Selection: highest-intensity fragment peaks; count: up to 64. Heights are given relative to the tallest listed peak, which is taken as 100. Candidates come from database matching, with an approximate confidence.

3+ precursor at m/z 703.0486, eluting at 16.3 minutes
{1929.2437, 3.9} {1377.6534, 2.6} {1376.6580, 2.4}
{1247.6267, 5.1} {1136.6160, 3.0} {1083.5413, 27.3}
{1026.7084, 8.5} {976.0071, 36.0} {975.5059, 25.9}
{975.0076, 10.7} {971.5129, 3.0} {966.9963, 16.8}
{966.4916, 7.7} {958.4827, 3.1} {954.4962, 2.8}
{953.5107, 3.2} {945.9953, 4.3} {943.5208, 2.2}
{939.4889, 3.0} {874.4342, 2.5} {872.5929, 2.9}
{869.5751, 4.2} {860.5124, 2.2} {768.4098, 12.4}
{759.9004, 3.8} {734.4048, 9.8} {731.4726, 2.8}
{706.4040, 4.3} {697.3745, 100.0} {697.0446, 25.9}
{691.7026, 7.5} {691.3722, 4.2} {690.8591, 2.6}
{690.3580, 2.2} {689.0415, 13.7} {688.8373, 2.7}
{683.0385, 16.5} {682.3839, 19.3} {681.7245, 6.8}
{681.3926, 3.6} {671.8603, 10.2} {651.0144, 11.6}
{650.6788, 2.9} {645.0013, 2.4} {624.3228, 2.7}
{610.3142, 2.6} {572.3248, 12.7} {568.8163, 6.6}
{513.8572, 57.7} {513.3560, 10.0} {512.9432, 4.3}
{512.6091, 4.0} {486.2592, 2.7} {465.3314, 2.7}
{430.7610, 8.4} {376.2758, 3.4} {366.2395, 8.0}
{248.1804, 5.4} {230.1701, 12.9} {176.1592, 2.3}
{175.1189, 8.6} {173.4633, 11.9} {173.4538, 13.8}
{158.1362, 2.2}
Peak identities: y1 = 175.1189 | y4 = 731.4726 | y4^2 = 366.2395 | y5 = 860.5124 | y5^2 = 430.7610 | y7 = 1136.6160 | y7^2 = 568.8163 | y9^2 = 690.3580 | y10^2 = 768.4098 | y10^3 = 512.6091 | b3 = 572.3248 | b6 = 971.5129 | b6^2 = 486.2592 | b8 = 1247.6267 | b9 = 1376.6580 | b9^2 = 688.8373 | y10-NH3^2 = 759.9004 | y12-NH3^2 = 874.4342 | b6-H2O = 953.5107 | a6 = 943.5208 | parent-H2O^3 = 697.0446 | parent-NH3^3 = 697.3745 | whole tag = 230.1701 | y10^3 isotope = 512.9432 | y9^2 isotope = 690.8591 | b9 isotope = 1377.6534
Hits:
1. (tmt)-LNDRNEFEEQAK(tmt)R [0.99]
PTMs: a TMT 6/10/11-plex tag on the N-terminus and a TMT 6/10/11-plex tag on K12
Theoretical neutral mass: 2106.1224 Da
Precursor mass error: +0.8 ppm
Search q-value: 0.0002
Species: Homo sapiens
Measured neutral mass: 2106.124 Da
Residues whose order the peaks leave open: L1-D3, N5-E6, F7-E8, Q10-K12

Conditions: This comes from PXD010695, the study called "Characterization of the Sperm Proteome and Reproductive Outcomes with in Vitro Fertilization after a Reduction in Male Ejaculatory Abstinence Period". Source organism: Homo sapiens. Conditions of this sample: material: sperm from semen; clinical group: normal. The digesting enzyme was trypsin. Instrument and fragmentation method: Orbitrap Fusion, HCD.